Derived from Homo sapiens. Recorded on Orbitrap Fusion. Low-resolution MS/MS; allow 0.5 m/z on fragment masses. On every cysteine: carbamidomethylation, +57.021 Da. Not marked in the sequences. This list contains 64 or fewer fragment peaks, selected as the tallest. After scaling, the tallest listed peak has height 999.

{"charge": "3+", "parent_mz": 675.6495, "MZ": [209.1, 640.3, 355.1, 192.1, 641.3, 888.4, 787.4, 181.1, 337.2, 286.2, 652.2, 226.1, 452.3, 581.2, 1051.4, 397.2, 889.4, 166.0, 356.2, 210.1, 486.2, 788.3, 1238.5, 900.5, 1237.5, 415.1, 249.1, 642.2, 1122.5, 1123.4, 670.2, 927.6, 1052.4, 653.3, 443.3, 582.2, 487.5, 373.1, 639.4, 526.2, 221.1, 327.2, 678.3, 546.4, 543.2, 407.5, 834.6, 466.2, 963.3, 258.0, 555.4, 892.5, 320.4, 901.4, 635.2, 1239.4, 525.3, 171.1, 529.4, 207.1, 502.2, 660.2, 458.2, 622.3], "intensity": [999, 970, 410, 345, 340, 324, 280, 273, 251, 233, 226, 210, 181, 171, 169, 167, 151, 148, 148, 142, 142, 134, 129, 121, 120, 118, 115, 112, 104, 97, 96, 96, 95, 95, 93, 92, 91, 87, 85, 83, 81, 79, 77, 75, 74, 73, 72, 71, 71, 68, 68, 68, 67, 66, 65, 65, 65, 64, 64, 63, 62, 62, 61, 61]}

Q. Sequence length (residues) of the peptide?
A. 17 amino acid residues.

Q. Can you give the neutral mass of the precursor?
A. (m/z − 1.00728) × 3 = 2023.927 Da.

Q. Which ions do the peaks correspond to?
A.
mz,ion
209.1,b2
640.3,y5
641.3,y5 isotope
888.4,y7
787.4,y6
181.1,a2
337.2,b3
286.2,y2
652.2,b6
452.3,b8^2+
581.2,b5
1051.4,y8
397.2,y3-H2O
889.4,y7 isotope
1238.5,b11
1237.5,y10
415.1,y3
1122.5,y9
1052.4,y8 isotope
653.3,b6 isotope
443.3,b8-H2O^2+
526.2,y8^2+ or y4-NH3
678.3,y11-H2O^2+
543.2,y4
466.2,b4
635.2,b6-NH3
1239.4,b11 isotope
525.3,y4-H2O
622.3,y5-H2O

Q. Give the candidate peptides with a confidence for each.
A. AHQEDAK[+8.0142]DAYTFPQEMK[+8.0142] (prob. 99%)

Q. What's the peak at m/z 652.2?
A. The ion at m/z 652.2 is b6, corresponding to the first 6 residues (AHQEDA), charge 1+.

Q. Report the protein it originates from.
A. Hemogen (HEMGN, Q9BXL5), residues 440 to 456.